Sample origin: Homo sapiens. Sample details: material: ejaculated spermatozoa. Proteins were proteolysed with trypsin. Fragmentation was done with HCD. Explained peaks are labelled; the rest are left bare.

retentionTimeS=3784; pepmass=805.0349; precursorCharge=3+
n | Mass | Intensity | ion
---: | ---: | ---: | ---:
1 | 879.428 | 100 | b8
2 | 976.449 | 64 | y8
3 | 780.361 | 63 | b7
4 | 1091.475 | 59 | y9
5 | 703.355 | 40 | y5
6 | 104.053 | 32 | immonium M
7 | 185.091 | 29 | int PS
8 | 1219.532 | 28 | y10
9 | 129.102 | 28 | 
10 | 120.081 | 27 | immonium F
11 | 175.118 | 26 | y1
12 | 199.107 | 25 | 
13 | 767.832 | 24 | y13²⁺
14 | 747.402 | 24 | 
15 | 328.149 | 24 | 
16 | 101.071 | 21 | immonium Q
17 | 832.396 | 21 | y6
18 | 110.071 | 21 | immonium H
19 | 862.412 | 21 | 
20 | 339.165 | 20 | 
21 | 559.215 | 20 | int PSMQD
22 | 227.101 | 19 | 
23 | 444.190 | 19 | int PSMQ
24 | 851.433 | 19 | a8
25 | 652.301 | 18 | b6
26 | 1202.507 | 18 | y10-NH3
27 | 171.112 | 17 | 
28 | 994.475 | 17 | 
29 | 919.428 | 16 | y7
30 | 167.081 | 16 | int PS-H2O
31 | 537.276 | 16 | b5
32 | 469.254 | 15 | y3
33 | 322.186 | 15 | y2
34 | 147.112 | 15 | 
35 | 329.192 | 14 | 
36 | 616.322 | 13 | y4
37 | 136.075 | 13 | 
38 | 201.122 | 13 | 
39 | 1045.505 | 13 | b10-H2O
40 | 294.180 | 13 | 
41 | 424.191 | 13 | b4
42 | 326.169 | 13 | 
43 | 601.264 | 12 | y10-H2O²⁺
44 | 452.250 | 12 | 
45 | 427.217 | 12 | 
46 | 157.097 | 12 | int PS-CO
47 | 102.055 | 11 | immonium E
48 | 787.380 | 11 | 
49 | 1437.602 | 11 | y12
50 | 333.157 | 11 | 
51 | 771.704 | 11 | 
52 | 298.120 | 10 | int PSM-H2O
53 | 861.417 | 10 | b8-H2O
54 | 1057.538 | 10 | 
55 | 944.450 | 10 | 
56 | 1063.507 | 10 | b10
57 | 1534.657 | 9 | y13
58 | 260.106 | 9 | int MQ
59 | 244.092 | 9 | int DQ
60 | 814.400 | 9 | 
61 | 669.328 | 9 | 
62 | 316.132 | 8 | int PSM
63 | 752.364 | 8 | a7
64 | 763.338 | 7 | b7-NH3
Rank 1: ATNHLDQVPSMQDGSESFFFR (very high)
Modifications: none
Error: +1.0 ppm
Bonds covered: 17 of 20
From protein: Sperm-associated antigen 8 (SPAG8, Q99932)
Location: 290-310
Taxon: Homo sapiens
Stretches of unproven order: A1-H4